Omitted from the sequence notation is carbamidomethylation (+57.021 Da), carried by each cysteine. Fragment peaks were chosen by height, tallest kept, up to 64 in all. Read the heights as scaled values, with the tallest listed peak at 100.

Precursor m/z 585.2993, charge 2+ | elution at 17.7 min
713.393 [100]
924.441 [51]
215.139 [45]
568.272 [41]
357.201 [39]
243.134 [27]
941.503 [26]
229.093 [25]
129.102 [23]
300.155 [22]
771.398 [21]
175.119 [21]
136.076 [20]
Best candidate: NNLDPELQAR (confidence 90%)
Modifications: none; Error: +0.3 ppm; Cleavages seen: 4 of 9; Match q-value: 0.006; Neutral mass: 1168.584 Da
Explained peaks:
y1	175.119
internal EL-CO	215.139
b2	229.093
internal EL	243.134
y6^2	357.201
y6	713.393
b8	924.441
y8	941.503

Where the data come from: Recorded for this sample: material: biological traces on historical clothing; extract: SDS-PAGE single band, trypsin digest. Protease for the digest: trypsin. Instrument | Orbitrap Astral.